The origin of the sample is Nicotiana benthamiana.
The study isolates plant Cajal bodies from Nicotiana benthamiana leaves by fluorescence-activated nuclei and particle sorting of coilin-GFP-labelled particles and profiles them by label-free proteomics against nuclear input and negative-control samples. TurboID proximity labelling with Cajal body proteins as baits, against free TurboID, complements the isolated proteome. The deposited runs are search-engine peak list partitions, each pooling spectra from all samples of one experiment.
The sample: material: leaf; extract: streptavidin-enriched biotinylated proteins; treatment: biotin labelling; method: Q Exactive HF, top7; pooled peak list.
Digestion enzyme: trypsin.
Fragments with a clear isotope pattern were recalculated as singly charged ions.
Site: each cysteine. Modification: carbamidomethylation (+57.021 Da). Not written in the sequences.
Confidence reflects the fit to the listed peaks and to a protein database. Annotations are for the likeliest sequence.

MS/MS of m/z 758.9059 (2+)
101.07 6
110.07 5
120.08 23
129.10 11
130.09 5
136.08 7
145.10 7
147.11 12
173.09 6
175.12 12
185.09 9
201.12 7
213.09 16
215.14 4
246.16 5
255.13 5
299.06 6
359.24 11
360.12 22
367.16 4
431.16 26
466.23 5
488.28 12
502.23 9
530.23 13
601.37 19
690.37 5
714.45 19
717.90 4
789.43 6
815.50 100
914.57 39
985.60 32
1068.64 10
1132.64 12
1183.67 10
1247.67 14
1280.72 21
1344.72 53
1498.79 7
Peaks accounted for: 175.12 y1 +R, 246.16 y2 +A, 359.24 y3 +I, 488.28 y4 +E, 601.37 y5 +L, 714.45 y6 +L, 815.50 y7 +T, 914.57 y8 +V, 985.60 y9 +A, 1132.64 y10 +M[Oxidation], 1247.67 y11 +D, 1344.72 y12 +P, 173.09 b2 +AT, 1068.64 y10-CH4SO, 1183.67 y11-CH4SO, 1280.72 y12-CH4SO, 367.16 b4-H2O, 145.10 a2, 185.09 int PD-CO, 201.12 int VT, 213.09 int PD, 215.14 int TL, 360.12 int PDM[Oxidation], 431.16 int PDM[Oxidation]A, 530.23 int PDM[Oxidation]AV
Suggested sequence: ATPDM[Oxidation]AVTLLEIAR
Estimated probability: 99%
PTMs: oxidation on M5; Chemical formula: C65H113N17O22S; Calculated mass: 1515.7967 Da; Error: +0.4 ppm; Matched intensity: 81%; Backbone bonds with an ion: 12 of 13; Measured neutral mass: 1515.797 Da